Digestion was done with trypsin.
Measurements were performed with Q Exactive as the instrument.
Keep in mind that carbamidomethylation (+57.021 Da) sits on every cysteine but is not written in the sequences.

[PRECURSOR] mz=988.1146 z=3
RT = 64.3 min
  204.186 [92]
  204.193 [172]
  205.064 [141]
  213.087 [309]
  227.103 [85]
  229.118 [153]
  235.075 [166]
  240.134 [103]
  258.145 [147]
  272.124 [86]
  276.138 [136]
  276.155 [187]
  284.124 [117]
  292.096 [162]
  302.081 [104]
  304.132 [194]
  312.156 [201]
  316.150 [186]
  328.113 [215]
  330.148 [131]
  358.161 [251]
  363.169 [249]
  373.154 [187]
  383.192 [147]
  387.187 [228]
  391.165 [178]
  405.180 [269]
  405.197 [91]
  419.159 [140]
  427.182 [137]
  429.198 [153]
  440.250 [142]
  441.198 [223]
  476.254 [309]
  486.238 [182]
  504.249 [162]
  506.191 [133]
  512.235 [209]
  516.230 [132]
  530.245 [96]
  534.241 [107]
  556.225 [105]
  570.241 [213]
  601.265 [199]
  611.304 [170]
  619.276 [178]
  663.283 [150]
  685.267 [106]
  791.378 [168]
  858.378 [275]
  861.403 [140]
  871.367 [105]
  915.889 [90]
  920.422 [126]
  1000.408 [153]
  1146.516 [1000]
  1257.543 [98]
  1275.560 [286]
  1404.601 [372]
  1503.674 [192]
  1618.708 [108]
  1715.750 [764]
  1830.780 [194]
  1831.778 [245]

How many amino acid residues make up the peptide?
26 residues in total.

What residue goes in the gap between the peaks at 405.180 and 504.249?
The two peaks differ by 99.069; this matches valine (V), residue mass 99.068.

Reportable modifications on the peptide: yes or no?
Yes (oxidation on M3).

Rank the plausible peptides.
{"LSM[Oxidation]GVDLEATVDPDVEEPEEKEEEEK": 0.99}

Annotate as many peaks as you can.
276.155 → y2
405.197 → y3
534.241 → y4
663.283 → y5
791.378 → y6
920.422 → y7
1146.516 → y9
1275.560 → y10
1404.601 → y11
1503.674 → y12
1618.708 → y13
1715.750 → y14
858.378 → y14^2
1830.780 → y15
915.889 → y15^2
405.180 → b4
504.249 → b5
619.276 → b6
861.403 → b8
258.145 → y2-H2O
387.187 → y3-H2O
516.230 → y4-H2O
1257.543 → y10-H2O
330.148 → b3-H2O
440.250 → b5-CH4SO
486.238 → b5-H2O
601.265 → b6-H2O
476.254 → a5
205.064 → internal M[Oxidation]G
213.087 → internal DP
227.103 → internal EP
229.118 → internal DL
235.075 → internal SM[Oxidation]
272.124 → internal GVD
292.096 → internal SM[Oxidation]G
304.132 → internal M[Oxidation]GV
312.156 → internal VDP
316.150 → internal TVD
328.113 → internal DPD
358.161 → internal DLE
391.165 → internal SM[Oxidation]GV
419.159 → internal M[Oxidation]GVD
427.182 → internal VDPD
429.198 → internal DLEA
441.198 → internal PDVE
570.241 → internal PDVEE
1831.778 → y15 M+1